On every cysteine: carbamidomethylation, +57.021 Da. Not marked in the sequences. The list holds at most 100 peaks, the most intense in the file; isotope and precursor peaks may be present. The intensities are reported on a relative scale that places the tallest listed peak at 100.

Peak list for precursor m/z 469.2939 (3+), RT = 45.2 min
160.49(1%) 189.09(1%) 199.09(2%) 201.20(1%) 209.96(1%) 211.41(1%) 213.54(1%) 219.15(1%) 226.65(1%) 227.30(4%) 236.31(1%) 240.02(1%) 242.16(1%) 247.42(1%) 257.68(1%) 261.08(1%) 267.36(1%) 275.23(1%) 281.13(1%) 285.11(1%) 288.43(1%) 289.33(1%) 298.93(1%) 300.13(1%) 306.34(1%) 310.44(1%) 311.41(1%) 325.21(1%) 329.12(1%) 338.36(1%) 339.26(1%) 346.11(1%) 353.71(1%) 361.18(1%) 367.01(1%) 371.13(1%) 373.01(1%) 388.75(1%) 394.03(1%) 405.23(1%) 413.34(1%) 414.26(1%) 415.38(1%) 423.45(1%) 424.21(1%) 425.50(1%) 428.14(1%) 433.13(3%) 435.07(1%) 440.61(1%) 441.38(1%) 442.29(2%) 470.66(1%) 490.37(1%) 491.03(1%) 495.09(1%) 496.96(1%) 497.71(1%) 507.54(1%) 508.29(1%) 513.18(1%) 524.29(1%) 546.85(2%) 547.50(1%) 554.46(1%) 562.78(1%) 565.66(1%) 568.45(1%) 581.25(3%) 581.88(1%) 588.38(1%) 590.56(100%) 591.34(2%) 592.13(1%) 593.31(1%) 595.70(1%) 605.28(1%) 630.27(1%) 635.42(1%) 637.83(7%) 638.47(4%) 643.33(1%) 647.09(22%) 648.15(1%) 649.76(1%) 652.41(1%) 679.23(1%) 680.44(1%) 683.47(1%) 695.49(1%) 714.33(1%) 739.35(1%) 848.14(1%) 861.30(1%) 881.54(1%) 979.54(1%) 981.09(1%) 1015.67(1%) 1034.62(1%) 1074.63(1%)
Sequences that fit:
  LLSLVEKVTYLK, 90%
PTMs: none
Molecular formula: C67H116N14O18
Precursor mass error: +0.5 ppm
Intensity explained: 69%
Cleavages seen: 3 of 11
Protein's organism: Mus musculus
Measured neutral mass: 1404.860 Da
Order not shown by the fragments: L4-K12
Annotation:
- y10(2+), 590.56
- y11(2+), 647.09
- y11-H2O(2+), 637.83
- b2, 227.30
- y10-H2O(2+), 581.25
- y9(2+), 546.85

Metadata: Material from Mus musculus was analysed. The study maps proteins that bind the cardiac ryanodine receptor RyR2 in mouse ventricles and asks how phosphorylation at serine 2814 changes these interactions. Wild-type ventricular lysates were pulled down with anti-RyR2 antibody, IgG isotype control or beads only. Parallel anti-RyR2 pull-downs were done from wild-type, S2814A (non-phosphorylatable) and S2814D (phosphomimetic) knock-in mice. Sample conditions: material: heart ventricle lysate. Peptides were generated by digestion with trypsin. Fragment spectra were generated by CID and measured on LTQ Orbitrap Discovery. Fragment m/z values are accurate only to about 0.5.